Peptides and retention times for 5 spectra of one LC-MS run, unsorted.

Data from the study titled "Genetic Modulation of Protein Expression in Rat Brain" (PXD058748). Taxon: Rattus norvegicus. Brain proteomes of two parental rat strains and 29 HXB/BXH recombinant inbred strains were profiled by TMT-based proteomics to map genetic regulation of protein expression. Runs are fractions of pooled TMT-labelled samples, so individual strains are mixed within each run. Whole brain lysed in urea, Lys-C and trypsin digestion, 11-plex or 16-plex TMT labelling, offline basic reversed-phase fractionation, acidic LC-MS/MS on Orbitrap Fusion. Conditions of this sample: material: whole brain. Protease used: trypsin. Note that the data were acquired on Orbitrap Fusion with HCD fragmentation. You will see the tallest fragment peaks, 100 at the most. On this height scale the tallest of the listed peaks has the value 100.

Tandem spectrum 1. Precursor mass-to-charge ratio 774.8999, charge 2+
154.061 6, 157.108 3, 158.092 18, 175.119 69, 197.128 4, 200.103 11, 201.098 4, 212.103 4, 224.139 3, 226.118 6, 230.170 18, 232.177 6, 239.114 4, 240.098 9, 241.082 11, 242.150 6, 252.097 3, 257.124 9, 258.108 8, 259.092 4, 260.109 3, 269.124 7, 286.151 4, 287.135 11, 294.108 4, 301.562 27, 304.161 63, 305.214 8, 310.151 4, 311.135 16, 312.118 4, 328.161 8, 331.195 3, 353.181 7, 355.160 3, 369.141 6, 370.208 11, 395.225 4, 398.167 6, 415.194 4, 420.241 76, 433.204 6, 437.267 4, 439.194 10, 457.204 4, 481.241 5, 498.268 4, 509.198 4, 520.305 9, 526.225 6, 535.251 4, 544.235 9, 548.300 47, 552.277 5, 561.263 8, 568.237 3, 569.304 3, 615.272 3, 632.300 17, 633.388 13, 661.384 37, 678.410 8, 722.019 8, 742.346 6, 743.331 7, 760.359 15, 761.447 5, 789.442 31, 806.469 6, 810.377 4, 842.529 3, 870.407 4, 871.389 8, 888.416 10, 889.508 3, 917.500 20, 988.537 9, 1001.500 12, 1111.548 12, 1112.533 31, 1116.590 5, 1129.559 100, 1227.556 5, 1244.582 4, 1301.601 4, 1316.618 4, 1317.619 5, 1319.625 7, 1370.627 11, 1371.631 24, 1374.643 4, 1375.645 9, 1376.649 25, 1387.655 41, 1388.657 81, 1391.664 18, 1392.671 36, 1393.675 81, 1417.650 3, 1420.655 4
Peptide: [TMTpro]-DQLQQAQEER
Match probability: 0.99
Marked peaks: y1-18 = 157.108, y1-17 = 158.092, y1 = 175.119, int QA = 200.103, int QE-18 = 240.098, int EE-18 = 241.082, int QL = 242.150, int QQ = 257.124, int QE = 258.108, int EE = 259.092, y2-18 = 286.151, y2-17 = 287.135, y2 = 304.161, whole tag = 305.214, int QQA = 328.161, int QLQ = 370.208, y3-18 = 415.194, b1 = 420.241, y3 = 433.204, int QAQE = 457.204, int QLQQ = 498.268, a2 = 520.305, y4-17 = 544.235, b2 = 548.300, y4 = 561.263, y5-17 = 615.272, y5 = 632.300, a3 = 633.388, b3 = 661.384, y6-18 = 742.346, y6-17 = 743.331, y6 = 760.359, a4 = 761.447, b4 = 789.442, y7-18 = 870.407, y7-17 = 871.389, y7 = 888.416, a5 = 889.508, b5 = 917.500, b6 = 988.537, y8 = 1001.500, y9-18 = 1111.548, y9-17 = 1112.533, b7 = 1116.590, y9 = 1129.559
Elution time: 12.3 minutes

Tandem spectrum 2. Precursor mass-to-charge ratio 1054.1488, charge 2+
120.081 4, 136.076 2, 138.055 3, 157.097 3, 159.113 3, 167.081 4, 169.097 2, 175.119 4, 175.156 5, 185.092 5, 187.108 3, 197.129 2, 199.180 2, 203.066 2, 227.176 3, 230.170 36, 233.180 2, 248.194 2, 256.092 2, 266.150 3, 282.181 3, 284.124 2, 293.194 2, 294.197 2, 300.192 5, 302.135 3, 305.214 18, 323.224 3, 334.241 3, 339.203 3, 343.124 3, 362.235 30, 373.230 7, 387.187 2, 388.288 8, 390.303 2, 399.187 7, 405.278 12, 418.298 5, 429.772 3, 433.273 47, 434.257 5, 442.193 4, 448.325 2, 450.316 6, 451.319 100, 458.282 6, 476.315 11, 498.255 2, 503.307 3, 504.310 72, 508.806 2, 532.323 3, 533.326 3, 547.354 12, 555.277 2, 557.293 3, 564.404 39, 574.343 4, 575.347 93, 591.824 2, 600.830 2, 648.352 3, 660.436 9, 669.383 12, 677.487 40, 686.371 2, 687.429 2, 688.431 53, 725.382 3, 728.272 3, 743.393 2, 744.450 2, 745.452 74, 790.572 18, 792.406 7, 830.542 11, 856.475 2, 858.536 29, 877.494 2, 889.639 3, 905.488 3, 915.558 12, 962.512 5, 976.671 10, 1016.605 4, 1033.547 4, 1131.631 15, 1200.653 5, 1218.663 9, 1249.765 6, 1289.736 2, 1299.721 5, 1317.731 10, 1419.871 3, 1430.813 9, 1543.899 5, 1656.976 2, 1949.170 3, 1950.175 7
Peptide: [TMTpro]-GAAALGIGTDSVILIK[TMTpro]
Match probability: 0.99
Marked peaks: int SV-28 = 159.113, int SV-18 = 169.097, int SV = 187.108, int IL-28 = 199.180, int DS = 203.066, int IL = 227.176, int SVI-18 = 282.181, int DSV-18 = 284.124, int SVI = 300.192, int DSV = 302.135, whole tag = 305.214, a1 = 334.241, b1 = 362.235, int IGTD = 387.187, a2 = 405.278, b2 = 433.273, y1 = 451.319, a3 = 476.315, b3 = 504.310, a4 = 547.354, y2 = 564.404, b4 = 575.347, a5 = 660.436, y3 = 677.487, b5 = 688.431, b6 = 745.452, y4 = 790.572, a7 = 830.542, b7 = 858.536, y5 = 889.639, b8 = 915.558, y6 = 976.671, b9 = 1016.605, b10 = 1131.631, b11-18 = 1200.653, b11 = 1218.663, y9 = 1249.765, a12 = 1289.736, b12-18 = 1299.721, b12 = 1317.731, y11 = 1419.871, b13 = 1430.813, b14 = 1543.899, b15 = 1656.976
Elution time: 81.4 minutes

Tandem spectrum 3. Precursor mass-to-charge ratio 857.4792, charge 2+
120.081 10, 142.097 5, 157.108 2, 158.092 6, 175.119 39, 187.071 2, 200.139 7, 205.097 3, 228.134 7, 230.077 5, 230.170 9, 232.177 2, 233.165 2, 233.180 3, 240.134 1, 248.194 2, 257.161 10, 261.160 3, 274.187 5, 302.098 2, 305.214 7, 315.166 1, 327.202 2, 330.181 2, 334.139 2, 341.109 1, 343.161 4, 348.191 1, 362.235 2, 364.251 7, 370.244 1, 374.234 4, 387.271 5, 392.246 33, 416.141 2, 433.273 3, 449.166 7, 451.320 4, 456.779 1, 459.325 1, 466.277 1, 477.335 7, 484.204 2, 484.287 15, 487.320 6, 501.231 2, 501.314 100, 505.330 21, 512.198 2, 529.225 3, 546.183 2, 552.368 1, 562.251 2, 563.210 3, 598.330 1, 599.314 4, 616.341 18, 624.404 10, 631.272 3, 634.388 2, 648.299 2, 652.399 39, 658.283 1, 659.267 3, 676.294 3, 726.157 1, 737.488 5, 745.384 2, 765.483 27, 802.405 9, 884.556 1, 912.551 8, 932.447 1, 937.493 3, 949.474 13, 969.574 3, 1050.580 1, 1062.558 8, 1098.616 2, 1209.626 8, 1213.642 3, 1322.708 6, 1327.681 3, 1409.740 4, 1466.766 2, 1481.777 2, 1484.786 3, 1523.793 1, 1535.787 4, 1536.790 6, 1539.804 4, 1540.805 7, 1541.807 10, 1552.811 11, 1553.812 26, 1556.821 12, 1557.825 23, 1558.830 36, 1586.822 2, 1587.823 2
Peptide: [TMTpro]-SLFIFGEDNIVR
Match probability: 0.99
Marked peaks: imm(F) = 120.081, y1-18 = 157.108, y1-17 = 158.092, y1 = 175.119, int GE = 187.071, int NI-28 = 200.139, int FG = 205.097, int NI = 228.134, int DN = 230.077, int LF-28 = 233.165, y2-17 = 257.161, int LF = 261.160, y2 = 274.187, int GED = 302.098, whole tag = 305.214, int NIV = 327.202, int FGE = 334.139, int DNI = 343.161, a1 = 364.251, y3-17 = 370.244, y3 = 387.271, b1 = 392.246, int GEDN = 416.141, int FGED = 449.166, a2 = 477.335, y4-17 = 484.287, b2-18 = 487.320, y4 = 501.314, b2 = 505.330, y5-18 = 598.330, y5-17 = 599.314, y5 = 616.341, a3 = 624.404, b3-18 = 634.388, b3 = 652.399, a4 = 737.488, y6 = 745.384, b4 = 765.483, y7 = 802.405, a5 = 884.556, b5 = 912.551, y8-17 = 932.447, y8 = 949.474, b6 = 969.574, y9 = 1062.558, b7 = 1098.616, y10 = 1209.626, b8 = 1213.642, y11 = 1322.708, b9 = 1327.681
Elution time: 81.9 minutes

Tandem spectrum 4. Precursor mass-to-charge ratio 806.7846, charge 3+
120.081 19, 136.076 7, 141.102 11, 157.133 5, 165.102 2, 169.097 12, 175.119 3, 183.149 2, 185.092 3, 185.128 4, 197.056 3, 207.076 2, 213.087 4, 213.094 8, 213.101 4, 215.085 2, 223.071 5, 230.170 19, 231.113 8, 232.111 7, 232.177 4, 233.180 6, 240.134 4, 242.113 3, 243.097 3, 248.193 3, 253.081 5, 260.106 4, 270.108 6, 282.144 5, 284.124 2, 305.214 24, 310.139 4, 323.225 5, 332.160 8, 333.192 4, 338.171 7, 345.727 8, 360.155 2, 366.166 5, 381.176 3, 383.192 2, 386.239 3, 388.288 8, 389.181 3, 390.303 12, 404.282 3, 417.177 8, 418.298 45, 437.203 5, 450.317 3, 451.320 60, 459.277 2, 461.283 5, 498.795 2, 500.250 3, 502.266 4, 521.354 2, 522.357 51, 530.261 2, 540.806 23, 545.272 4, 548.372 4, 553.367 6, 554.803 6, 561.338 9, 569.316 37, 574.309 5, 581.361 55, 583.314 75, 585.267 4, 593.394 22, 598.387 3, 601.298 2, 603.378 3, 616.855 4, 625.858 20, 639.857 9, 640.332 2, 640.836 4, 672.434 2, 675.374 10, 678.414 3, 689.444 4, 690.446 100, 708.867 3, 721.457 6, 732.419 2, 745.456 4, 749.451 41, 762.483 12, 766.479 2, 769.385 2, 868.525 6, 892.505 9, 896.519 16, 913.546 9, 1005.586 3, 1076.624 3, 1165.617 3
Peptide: [TMTpro]-LYPAFM[Oxidation]EGIALSDPAAK[TMTpro]
Match probability: 0.90
Marked peaks: imm(F) = 120.081, imm(Y) = 136.076, int PA-28 = 141.102, int IA-28 = 157.133, int PA = 169.097, int DP-28 = 185.092, int IA = 185.128, int DP = 213.087, int PAA = 240.134, int DPA = 284.124, whole tag = 305.214, int YPA = 332.160, y4(2+) = 345.727, a1 = 390.303, b1 = 418.298, y1 = 451.320, y2 = 522.357, a2 = 553.367, b2 = 581.361, y3 = 593.394, y4-18 = 672.434, b3 = 678.414, y4 = 690.446, a4 = 721.457, b4 = 749.451, a5 = 868.525, y6 = 892.505, b5 = 896.519, y7 = 1005.586, y8 = 1076.624, b8-64 = 1165.617
Elution time: 67.0 minutes

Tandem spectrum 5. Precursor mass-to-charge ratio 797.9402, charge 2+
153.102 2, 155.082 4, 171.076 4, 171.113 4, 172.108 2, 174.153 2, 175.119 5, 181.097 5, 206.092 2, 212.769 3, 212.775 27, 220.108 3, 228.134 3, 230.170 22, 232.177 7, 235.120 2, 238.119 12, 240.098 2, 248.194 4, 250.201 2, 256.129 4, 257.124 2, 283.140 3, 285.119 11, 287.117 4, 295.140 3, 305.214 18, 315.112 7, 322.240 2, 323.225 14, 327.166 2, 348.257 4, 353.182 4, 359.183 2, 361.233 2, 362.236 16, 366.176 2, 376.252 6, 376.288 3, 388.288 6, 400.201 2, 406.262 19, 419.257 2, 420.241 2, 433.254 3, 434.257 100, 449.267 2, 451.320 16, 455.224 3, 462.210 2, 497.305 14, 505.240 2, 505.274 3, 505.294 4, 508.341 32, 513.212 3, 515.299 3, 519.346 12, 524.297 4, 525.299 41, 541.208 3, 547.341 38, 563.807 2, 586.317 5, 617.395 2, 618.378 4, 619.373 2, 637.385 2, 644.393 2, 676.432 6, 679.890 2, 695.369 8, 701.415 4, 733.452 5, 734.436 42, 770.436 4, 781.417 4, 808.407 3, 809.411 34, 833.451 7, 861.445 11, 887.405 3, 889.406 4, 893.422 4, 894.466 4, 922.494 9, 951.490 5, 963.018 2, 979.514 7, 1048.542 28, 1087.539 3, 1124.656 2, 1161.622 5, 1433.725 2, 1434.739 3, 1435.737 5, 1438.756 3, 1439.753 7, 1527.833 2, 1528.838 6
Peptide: [TMTpro]-ELPGC[Carbamidomethyl]PEGK[TMTpro]
Match probability: 0.99
Marked peaks: int PG = 155.082, whole tag = 305.214, int PGC[Carbamidomethyl] = 315.112, a1 = 406.262, b1 = 434.257, y1 = 451.320, y2 = 508.341, a2 = 519.346, int PGC[Carbamidomethyl]PE = 541.208, b2 = 547.341, y3-18 = 619.373, y3 = 637.385, b3 = 644.393, b4 = 701.415, y4 = 734.436, a5 = 833.451, b5 = 861.445, y5 = 894.466, y6 = 951.490, y7 = 1048.542, b7 = 1087.539, y8 = 1161.622
Elution time: 33.2 minutes